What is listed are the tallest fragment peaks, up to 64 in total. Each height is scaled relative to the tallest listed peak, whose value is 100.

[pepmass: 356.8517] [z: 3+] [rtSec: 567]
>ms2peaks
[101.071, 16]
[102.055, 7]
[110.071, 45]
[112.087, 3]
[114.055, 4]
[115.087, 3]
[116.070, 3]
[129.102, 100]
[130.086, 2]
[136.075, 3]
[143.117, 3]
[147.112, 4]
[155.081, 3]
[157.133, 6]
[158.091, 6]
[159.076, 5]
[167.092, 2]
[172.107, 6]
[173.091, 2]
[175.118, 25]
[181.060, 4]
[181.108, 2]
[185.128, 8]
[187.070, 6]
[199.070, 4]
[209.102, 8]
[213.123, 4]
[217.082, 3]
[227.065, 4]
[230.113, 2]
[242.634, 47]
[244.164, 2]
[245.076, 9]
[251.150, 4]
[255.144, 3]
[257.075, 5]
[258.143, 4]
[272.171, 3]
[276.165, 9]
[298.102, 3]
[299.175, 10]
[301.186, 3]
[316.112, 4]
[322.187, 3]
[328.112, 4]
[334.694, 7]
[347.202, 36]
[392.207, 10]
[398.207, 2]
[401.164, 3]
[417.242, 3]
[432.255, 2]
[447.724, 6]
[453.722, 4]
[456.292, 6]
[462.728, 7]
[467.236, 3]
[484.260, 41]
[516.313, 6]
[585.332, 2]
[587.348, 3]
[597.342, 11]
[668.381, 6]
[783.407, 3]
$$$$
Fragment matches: 175.118 is y(1); 276.165 is y(2); 347.202 is y(3); 484.260 is y(4); 242.634 is y(4)++; 597.342 is y(5); 299.175 is y(5)++; 668.381 is y(6); 334.694 is y(6)++; 783.407 is y(7); 392.207 is y(7)++; 401.164 is b(3); 158.091 is y(1)-NH3; 467.236 is y(4)-NH3; 129.102 is a(1); 258.143 is a(2); 155.081 is internal-AT-H2O; 157.133 is internal-AL-CO; 159.076 is internal-DA-CO; 173.091 is internal-AT; 181.108 is internal-HA-CO; 185.128 is internal-AL; 187.070 is internal-DA; 209.102 is internal-HA; 217.082 is internal-ED-CO; 227.065 is internal-ED-H2O; 245.076 is internal-ED; 251.150 is internal-LH; 298.102 is internal-EDA-H2O; 316.112 is internal-EDA; 322.187 is internal-ALH; 102.055 is immonium E; 110.071 is immonium H; 112.087 is immonium R-NH3
Match: (+57.02)-VEDALHATR
P(correct): 0.70
Precursor neutral mass: 1067.533 Da

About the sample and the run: Cleavage enzyme: trypsin. The peptide ions were fragmented by HCD; the mass spectrometer was Q Exactive HF.